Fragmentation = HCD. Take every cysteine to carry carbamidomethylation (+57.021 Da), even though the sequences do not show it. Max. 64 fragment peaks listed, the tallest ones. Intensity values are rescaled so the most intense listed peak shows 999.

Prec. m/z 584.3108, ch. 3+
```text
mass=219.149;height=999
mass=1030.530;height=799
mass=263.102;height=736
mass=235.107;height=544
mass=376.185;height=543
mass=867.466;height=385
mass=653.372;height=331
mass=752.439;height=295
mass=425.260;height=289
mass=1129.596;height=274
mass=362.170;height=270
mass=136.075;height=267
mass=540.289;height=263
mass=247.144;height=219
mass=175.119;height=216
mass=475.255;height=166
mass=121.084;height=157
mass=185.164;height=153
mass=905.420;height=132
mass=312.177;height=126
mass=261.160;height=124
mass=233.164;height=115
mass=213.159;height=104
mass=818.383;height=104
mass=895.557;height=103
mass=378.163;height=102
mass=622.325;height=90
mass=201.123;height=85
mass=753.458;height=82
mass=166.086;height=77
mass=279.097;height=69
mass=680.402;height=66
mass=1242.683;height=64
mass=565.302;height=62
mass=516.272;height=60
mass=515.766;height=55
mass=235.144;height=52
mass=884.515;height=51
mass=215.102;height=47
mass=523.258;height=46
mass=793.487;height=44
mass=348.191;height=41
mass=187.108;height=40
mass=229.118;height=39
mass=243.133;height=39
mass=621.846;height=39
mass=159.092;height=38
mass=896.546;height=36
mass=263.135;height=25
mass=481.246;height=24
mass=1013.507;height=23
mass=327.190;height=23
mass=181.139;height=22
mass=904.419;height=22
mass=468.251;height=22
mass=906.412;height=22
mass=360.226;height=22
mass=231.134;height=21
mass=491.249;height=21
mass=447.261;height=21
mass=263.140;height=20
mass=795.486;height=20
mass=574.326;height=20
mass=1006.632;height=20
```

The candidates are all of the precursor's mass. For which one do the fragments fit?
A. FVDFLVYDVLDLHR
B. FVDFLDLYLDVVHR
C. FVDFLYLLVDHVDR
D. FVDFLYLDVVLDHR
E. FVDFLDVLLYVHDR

A

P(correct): 99%
Peaks accounted for:
136.075 → immonium Y
175.119 → y_1
185.164 → int(LV-CO)
187.108 → int(VD-CO)
201.123 → int(LD-CO)
213.159 → int(LV)
215.102 → int(VD)
219.149 → a_2
229.118 → int(LD)
233.164 → int(FL-CO)
235.107 → int(DF-CO)
235.144 → int(VY-CO)
247.144 → b_2
261.160 → int(FL)
263.102 → int(DF)
263.140 → int(VY)
279.097 → int(YD)
312.177 → y_2
327.190 → y_5++
360.226 → int(FLV)
362.170 → b_3
376.185 → int(DFL)
378.163 → int(VYD)
425.260 → y_3
475.255 → int(VDFL)
491.249 → int(LVYD)
515.766 → y_8++
516.272 → y_8++ isotope
523.258 → y_4-NH3
540.289 → y_4
565.302 → y_9++
621.846 → y_10++
622.325 → b_5
653.372 → y_5
752.439 → y_6
867.466 → y_7
1013.507 → y_8-NH3
1030.530 → y_8
1129.596 → y_9
1242.683 → y_10